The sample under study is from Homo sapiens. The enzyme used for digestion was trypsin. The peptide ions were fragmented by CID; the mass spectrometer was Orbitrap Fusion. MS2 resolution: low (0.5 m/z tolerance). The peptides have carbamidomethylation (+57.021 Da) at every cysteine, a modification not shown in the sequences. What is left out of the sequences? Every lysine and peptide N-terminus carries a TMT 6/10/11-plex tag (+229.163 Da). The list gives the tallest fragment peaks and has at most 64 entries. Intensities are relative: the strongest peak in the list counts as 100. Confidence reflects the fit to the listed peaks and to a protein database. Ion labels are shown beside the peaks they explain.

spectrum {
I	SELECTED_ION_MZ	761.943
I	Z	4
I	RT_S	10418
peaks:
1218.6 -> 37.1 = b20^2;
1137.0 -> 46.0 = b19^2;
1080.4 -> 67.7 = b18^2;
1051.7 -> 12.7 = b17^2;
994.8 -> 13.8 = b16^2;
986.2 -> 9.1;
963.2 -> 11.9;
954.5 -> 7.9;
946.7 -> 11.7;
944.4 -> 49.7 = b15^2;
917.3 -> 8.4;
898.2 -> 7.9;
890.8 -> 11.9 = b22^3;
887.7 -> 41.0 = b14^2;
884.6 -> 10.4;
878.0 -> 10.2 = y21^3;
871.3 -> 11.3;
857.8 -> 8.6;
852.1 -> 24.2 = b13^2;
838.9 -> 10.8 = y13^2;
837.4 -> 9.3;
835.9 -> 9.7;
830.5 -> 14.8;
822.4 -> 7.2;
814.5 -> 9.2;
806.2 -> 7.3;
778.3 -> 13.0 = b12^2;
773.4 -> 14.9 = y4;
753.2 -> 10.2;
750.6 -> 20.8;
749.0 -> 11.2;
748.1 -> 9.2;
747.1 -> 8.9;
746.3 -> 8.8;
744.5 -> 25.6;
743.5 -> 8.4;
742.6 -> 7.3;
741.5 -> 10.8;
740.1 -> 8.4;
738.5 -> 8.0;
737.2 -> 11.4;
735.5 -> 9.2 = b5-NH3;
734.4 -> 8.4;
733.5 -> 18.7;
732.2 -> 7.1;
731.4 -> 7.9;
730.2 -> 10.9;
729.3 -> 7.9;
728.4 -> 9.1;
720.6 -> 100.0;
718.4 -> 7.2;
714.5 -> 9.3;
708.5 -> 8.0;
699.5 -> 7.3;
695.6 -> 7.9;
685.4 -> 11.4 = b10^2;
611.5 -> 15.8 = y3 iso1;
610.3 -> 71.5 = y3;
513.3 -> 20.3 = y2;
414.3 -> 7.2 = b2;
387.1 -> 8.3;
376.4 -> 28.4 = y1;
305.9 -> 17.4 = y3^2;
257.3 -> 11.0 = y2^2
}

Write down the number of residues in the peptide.
It has 23 residues.

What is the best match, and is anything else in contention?
AIPQLQGYLRSVFALTNGIYPHK [0.99]

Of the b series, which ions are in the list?
b2, b10, b12, b13, b14, b15, b16, b17, b18, b19, b20 and b22.

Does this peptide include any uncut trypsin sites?
It contains 1, located after R10.

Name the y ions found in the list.
y1, y2, y3, y4, y13 and y21.

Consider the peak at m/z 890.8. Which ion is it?
m/z 890.8 is identified as b22^3, representing the first 22 residues (AIPQLQGYLRSVFALTNGIYPH), charge 3+.